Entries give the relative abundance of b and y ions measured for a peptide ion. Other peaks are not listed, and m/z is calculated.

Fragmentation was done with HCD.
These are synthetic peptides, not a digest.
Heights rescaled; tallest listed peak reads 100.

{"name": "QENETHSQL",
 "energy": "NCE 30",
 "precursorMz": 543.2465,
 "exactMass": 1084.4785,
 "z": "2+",
 "ms2": [[132.102,45,"y1"],[258.108,65,"b2"],[413.670,30,"b7++"],[477.699,40,"b8++"],[484.251,30,"y4"],[585.299,70,"y5"],[826.333,40,"b7"],[828.385,100,"y7"]]}

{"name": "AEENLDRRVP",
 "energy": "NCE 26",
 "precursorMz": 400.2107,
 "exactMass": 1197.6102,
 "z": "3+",
 "ms2": [[201.087,12,"b2"],[264.174,13,"y4++"],[435.251,10,"y7++"],[499.773,100,"y8++"],[564.294,73,"y9++"]]}

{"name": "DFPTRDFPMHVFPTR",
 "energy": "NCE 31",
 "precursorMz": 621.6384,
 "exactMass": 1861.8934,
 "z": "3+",
 "ms2": [[175.119,23,"y1"],[263.103,7,"b2"],[309.156,2,"b5++"],[373.219,30,"y3"],[378.711,48,"y6++"],[440.203,3,"b7++"],[488.730,12,"b8++"],[492.758,11,"y8++"],[520.288,100,"y4"],[566.292,36,"y9++"],[617.304,15,"b5"],[619.356,91,"y5"],[622.779,43,"b10++"],[672.314,11,"b11++"],[732.331,25,"b6"],[745.848,7,"b12++"],[752.380,3,"y12++"],[756.415,36,"y6"],[800.906,87,"y13++"],[879.400,30,"b7"],[887.456,12,"y7"],[984.508,3,"y8"],[1107.493,69,"b9"]]}

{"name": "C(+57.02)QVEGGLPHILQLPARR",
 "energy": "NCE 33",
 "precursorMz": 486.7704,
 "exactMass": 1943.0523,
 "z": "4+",
 "ms2": [[175.119,13,"y1"],[250.159,4,"y4++"],[289.096,22,"b2"],[306.701,1,"y5++"],[368.565,16,"y9+++"],[370.730,2,"y6++"],[388.165,5,"b3"],[400.916,39,"y10+++"],[427.272,17,"y7++"],[438.610,1,"y11+++"],[457.617,1,"y12+++"],[476.625,10,"y13+++"],[483.814,38,"y8++"],[499.310,9,"y4"],[517.208,1,"b4"],[519.639,2,"y14+++"],[552.343,28,"y9++"],[600.870,100,"y10++"],[602.811,1,"b11++"],[612.394,2,"y5"],[631.250,2,"b6"],[657.412,3,"y11++"],[685.923,7,"y12++"],[714.433,49,"y13++"],[740.453,2,"y6"],[778.955,28,"y14++"],[853.537,2,"y7"],[966.621,1,"y8"]]}

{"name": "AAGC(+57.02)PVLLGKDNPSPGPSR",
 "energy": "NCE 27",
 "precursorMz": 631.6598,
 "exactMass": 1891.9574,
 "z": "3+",
 "ms2": [[143.081,8,"b2"],[175.119,3,"y1"],[200.103,5,"b3"],[360.134,16,"b4"],[513.278,22,"y5"],[556.278,14,"y11++"],[600.310,6,"y6"],[612.820,13,"y12++"],[669.362,15,"y13++"],[697.363,4,"y7"],[718.896,5,"y14++"],[767.423,100,"y15++"],[811.406,3,"y8"],[847.438,6,"y16++"],[875.949,15,"y17++"],[911.467,3,"y18++"],[1111.549,4,"y11"]]}